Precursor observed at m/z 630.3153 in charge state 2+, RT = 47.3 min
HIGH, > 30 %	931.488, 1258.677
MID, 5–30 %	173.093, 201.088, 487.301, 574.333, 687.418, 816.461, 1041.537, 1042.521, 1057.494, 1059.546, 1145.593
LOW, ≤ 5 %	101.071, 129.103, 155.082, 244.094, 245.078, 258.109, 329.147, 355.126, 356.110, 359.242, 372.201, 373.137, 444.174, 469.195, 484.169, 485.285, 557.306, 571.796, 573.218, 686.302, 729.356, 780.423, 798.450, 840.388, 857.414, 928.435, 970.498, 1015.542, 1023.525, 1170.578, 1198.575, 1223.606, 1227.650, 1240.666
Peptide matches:
* AEQDELSQRLA, probability 0.99
Modified residues: none; Chemical formula: C51H86N16O21; Share of listed intensity explained: 60%; Bonds covered: 9 of 10; Protein match: Charged multivesicular body protein 1b (CHMP1B, Q7LBR1); Residues: 183-193; Species: Homo sapiens; Precursor neutral mass: 1258.616 Da
Fragment annotation:
359.242 → y(3)
487.301 → y(4)
574.333 → y(5)
687.418 → y(6)
816.461 → y(7)
931.488 → y(8)
1059.546 → y(9)
201.088 → b(2)
329.147 → b(3)
444.174 → b(4)
573.218 → b(5)
686.302 → b(6)
1057.494 → b(9)
1170.578 → b(10)
557.306 → y(5)-NH3
798.450 → y(7)-H2O
1041.537 → y(9)-H2O
1042.521 → y(9)-NH3
173.093 → a(2)
244.094 → int QD
245.078 → int DE
258.109 → int EQ
355.126 → int EQD-H2O
372.201 → int SQR
373.137 → int EQD
485.285 → int LSQR
101.071 → immonium Q

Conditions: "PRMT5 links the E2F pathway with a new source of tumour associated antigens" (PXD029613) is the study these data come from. Source species: Homo sapiens. Conditions of this sample: strain: HCT116; material: colon cancer cells. The analysis was done without digesting the sample with a protease. The instrument in this experiment was Orbitrap Fusion Lumos.